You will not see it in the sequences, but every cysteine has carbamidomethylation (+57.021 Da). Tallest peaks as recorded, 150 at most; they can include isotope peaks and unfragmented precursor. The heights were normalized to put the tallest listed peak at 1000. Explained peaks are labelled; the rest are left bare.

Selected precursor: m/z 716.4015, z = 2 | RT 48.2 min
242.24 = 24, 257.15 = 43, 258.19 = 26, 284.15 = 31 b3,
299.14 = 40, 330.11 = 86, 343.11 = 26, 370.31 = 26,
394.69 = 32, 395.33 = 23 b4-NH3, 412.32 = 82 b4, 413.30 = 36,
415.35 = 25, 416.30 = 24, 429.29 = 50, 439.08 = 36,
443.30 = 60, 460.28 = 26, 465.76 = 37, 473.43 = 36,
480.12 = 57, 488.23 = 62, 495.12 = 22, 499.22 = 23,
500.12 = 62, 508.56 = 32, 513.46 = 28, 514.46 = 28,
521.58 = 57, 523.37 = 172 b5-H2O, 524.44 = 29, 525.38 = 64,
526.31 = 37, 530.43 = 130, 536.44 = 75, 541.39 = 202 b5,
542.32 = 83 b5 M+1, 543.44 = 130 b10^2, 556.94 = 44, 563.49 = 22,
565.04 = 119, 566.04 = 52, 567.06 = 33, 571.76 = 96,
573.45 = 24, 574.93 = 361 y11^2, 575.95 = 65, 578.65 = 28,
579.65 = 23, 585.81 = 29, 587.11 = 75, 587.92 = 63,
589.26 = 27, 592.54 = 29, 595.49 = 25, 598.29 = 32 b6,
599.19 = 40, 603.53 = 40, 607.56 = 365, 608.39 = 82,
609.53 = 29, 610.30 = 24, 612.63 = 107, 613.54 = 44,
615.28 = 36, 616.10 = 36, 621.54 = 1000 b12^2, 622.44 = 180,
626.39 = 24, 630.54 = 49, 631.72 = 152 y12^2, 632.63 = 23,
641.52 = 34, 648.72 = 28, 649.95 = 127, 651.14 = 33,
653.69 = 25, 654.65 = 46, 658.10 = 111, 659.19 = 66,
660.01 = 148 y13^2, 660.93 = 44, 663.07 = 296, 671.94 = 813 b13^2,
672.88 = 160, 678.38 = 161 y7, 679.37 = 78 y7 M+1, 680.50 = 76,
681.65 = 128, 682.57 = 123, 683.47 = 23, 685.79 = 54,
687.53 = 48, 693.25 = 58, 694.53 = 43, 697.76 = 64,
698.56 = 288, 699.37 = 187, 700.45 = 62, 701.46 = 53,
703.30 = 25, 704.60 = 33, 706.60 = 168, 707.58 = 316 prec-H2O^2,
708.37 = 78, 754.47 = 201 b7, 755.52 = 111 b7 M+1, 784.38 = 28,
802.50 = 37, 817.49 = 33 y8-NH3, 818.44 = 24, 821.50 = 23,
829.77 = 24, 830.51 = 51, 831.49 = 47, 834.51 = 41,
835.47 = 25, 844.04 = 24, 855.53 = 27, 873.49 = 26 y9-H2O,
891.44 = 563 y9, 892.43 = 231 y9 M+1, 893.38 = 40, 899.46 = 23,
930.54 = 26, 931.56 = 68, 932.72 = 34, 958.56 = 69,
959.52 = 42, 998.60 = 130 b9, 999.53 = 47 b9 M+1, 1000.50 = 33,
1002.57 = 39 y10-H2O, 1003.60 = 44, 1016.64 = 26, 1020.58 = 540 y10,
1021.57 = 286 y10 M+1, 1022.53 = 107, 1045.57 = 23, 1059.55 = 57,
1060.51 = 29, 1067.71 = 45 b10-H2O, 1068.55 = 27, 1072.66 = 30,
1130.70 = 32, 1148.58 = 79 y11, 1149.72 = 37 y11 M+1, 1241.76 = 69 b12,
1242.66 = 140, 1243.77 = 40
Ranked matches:
1. LGLKEGRPFSGVTA (99%)
PTMs: none
Formula: C64H106N18O19
Calculated mass: 1430.7882 Da
Mass error: +0.2 ppm
Protein: Methylcytosine dioxygenase TET2 (TET2, Q6N021)
Cleavage: one end was not made by the enzyme
Stretches of unproven order: P8-F9, G11-V12

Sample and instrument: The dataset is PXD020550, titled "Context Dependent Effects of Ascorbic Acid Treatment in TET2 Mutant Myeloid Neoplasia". Sample: Homo sapiens. Digestion enzyme: trypsin. MS instrument: LTQ Orbitrap Elite | fragmentation: CID. Fragment m/z values are accurate only to about 0.5.